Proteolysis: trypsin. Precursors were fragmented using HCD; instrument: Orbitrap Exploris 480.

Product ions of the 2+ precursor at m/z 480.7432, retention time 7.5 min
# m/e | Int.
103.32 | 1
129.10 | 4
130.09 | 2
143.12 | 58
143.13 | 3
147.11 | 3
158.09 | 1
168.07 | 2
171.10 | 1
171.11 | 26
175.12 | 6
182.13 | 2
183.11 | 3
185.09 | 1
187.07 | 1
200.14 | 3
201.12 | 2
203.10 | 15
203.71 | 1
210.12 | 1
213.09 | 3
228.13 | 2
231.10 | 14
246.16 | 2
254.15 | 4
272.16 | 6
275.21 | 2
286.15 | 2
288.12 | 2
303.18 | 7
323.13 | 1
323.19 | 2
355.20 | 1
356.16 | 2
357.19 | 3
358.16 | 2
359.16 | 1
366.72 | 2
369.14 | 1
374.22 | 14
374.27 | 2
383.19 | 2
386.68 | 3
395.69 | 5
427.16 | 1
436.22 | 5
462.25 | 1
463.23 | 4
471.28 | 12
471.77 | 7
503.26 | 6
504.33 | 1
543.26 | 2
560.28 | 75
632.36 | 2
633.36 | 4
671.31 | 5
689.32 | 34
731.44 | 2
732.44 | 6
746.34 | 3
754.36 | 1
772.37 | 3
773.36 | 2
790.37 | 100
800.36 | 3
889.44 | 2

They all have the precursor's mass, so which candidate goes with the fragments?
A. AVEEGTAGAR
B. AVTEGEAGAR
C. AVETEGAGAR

Choice B, AVTEGEAGAR. Matched b and y ion counts: 8 for A, 12 for B and 9 for C.

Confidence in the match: secure
Assigned peaks: y1 at 175.12; y2 at 246.16; y3 at 303.18; y4 at 374.22; y5 at 503.26; y6 at 560.28; y7 at 689.32; y8 at 790.37; y8++ at 395.69; y9 at 889.44; b2 at 171.11; b3 at 272.16; y1-NH3 at 158.09; y3-NH3 at 286.15; y4-NH3 at 357.19; y6-NH3 at 543.26; y7-H2O at 671.31; y8-H2O at 772.37; y8-H2O++ at 386.68; y9-H2O++ at 436.22; b3-H2O at 254.15; b4-H2O at 383.19; a2 at 143.12; internal-VT-H2O at 183.11; internal-EG at 187.07; internal-VT at 201.12; internal-TE-CO at 203.10; internal-TE-H2O at 213.09; internal-TE at 231.10; internal-TEG at 288.12